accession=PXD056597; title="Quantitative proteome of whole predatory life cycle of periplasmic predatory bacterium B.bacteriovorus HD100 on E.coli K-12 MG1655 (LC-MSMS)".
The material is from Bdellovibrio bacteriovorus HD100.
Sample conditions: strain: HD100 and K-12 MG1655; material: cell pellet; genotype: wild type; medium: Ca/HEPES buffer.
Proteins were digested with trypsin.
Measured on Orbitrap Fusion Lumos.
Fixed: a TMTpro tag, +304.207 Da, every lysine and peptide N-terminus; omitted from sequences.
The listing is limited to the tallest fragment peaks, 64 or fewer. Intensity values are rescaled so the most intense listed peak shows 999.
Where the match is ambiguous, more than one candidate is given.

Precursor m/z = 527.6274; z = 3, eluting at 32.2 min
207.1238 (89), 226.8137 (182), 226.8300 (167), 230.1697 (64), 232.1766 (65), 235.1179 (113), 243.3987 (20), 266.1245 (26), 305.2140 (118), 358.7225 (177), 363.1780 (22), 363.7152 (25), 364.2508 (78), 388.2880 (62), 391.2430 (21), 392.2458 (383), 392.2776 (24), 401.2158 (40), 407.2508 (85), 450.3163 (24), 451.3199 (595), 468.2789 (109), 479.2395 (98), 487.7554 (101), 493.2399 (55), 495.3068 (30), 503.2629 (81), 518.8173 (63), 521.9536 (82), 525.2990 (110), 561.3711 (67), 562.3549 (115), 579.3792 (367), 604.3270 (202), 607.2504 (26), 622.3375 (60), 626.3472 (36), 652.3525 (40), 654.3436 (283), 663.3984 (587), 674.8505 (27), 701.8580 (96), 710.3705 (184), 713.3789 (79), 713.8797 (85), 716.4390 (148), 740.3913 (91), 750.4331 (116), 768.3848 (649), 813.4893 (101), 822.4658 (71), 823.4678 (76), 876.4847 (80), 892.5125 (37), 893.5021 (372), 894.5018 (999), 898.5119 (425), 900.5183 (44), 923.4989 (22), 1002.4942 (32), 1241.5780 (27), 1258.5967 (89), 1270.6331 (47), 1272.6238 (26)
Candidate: YGENPHQK - 99%
Modified residues: only the fixed ones; Molecular formula: C58[13C]14H111N15[15N]4O20; Calculated mass: 1579.8604 Da; Share of listed intensity explained: 37%; Cleavages seen: 7 of 7; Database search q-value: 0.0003; Source protein: Bifunctional purine biosynthesis protein PurH (purH, Q6MIZ2); Protein's organism: Bdellovibrio bacteriovorus; Measured neutral mass: 1579.860 Da; Stretches of unproven order: none
Labelled peaks: 305.2140 = whole tag, 358.7225 = y3++, 363.1780 = int. PHQ, 407.2508 = y4++, 451.3199 = y1, 468.2789 = b1, 493.2399 = b6-NH3++, 521.9536 = precursor-NH3+++, 525.2990 = b2, 561.3711 = y2-H2O, 562.3549 = y2-NH3, 579.3792 = y2, 626.3472 = a3, 654.3436 = b3, 716.4390 = y3, 740.3913 = a4, 768.3848 = b4, 813.4893 = y4, 1002.4942 = b6